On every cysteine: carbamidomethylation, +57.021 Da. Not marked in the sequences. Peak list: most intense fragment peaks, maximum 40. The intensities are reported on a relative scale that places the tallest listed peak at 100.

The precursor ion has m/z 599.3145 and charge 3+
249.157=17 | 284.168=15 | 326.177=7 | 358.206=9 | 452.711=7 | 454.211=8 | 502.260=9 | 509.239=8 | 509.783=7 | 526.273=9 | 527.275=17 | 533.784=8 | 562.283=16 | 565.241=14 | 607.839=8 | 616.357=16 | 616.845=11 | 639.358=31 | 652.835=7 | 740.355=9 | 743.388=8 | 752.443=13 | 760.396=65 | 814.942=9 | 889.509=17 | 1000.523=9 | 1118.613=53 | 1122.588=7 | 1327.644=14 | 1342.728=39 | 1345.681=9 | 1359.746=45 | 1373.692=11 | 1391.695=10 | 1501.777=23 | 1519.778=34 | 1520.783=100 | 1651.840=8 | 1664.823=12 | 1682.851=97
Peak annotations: y2 284.168, y4 526.273, y5 639.358, y6 752.443, y7 889.509, y9 1118.613, y10^2+ 616.357, y11 1359.746, y12 1519.778, y12^2+ 760.396, y13 1682.851, b4 565.241, y4-NH3 509.239, y8-NH3 1000.523, y10-NH3^2+ 607.839, y11-NH3 1342.728, y12-H2O 1501.777, y13-H2O 1664.823, a2 249.157
Peptide candidates: {"IYCQITQHLLQNHK": "99%"}
Modified residues: only the fixed ones | Share of listed intensity explained: 64% | From protein: cGMP-inhibited 3',5'-cyclic phosphodiesterase 3A (PDE3A, Q14432) | Species: Homo sapiens | Order not fixed by the main ion series: T6-Q7, Q11-N12, H13-K14

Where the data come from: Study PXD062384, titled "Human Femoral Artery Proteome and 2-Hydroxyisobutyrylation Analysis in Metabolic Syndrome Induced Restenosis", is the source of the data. Organism: Homo sapiens. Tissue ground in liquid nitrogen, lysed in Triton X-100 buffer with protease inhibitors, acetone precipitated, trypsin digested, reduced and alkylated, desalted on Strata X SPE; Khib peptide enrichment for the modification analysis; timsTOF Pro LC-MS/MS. The protease used was trypsin. Instrument used: timsTOF Pro. Fragment m/z values are singly charged equivalents where a charge could be assigned, and as recorded otherwise.